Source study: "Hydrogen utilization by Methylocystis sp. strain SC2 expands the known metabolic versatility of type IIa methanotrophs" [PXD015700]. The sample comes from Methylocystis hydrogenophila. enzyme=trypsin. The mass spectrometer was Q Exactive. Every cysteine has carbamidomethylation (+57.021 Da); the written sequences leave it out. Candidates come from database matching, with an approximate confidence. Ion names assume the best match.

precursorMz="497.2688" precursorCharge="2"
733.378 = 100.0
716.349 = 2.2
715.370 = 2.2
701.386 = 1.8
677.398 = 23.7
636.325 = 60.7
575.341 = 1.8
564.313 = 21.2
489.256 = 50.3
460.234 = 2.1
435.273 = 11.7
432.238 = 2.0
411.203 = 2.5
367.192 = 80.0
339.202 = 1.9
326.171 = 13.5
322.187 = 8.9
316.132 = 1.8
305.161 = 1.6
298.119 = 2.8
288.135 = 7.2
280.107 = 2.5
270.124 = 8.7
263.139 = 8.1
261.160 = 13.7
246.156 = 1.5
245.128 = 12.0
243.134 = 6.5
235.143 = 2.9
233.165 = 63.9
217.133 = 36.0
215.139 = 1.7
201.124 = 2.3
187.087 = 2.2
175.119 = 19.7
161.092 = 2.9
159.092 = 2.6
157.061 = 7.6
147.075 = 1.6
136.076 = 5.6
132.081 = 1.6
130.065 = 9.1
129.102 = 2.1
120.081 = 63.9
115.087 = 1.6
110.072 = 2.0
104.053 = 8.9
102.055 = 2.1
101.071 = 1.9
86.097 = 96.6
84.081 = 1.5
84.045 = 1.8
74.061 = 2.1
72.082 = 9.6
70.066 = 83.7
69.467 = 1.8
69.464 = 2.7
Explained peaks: 175.119 = y1 +R; 246.156 = y2 +A; 432.238 = y3 +W; 489.256 = y4 +G; 636.325 = y5 +F; 733.378 = y6 +P; 367.192 = y6++; 261.160 = b2 +LF; 716.349 = y6-NH3; 233.165 = a2; 217.133 = int FP-CO; 245.128 = int FP; 70.066 = immonium P; 86.097 = immonium L/I; 120.081 = immonium F; 159.092 = immonium W
Sequence: LFPFGWAR
Certainty: almost certain
Formula: C51H68N12O9
Calculated monoisotopic mass: 992.5232 Da
Mass error: -0.2 ppm